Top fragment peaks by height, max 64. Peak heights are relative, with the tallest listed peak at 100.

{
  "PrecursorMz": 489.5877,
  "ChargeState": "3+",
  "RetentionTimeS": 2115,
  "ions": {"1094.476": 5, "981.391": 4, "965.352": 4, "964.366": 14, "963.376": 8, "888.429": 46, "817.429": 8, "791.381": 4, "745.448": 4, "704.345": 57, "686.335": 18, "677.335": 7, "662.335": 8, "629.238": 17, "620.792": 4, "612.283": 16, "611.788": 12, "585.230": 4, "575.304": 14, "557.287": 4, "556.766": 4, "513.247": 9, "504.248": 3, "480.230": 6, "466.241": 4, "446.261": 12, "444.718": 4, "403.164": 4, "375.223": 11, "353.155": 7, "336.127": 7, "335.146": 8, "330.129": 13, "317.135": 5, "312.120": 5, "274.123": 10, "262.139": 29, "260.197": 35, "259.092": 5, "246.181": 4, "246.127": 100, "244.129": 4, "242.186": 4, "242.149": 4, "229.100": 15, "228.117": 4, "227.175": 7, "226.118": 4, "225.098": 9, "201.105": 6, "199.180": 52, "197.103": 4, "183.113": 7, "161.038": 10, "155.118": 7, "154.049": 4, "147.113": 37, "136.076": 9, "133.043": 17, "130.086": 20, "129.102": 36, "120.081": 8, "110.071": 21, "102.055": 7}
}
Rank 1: LIQSHPESAEDLK (prob. 98%)
Molecular formula: C63H103N17O23
Precursor error: -0.0 ppm
Share of listed intensity explained: 48%
Cleavages seen: 11 of 12
Protein match: Spectrin alpha chain, non-erythrocytic 1 (Sptan1, P16546)
Protein's organism: Mus musculus
Order not fixed by the main ion series: A9-E10
Assigned peaks: 102.055 E immonium, 110.071 H immonium, 129.102 y1-18, 130.086 y1-17, 147.113 y1, 199.180 a2, 227.175 b2, 242.186 y2-18, 260.197 y2, 335.146 internal QSH-18, 353.155 internal QSH, 375.223 y3, 444.718 y8^2, 466.241 internal IQSH, 504.248 y9-18^2, 513.247 y9^2, 556.766 y10^2, 557.287 y5-18, 575.304 y5, 611.788 y11-18^2, 612.283 y11-17^2, 620.792 y11^2, 629.238 internal PESAED, 662.335 y6, 677.335 y12^2, 791.381 y7, 888.429 y8
Probably co-isolated: C[+57.0215]IEEAIDK (2+, m/z 489.23): 262.139 y2, 274.123 b2, 403.164 b3, 446.261 y4, 704.345 y6, 817.429 y7

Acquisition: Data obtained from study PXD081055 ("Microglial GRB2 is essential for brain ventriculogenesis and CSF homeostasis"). Species: Mus musculus. Proteolytic enzyme: trypsin. MS2 spectra: HCD, acquired on Q Exactive Plus.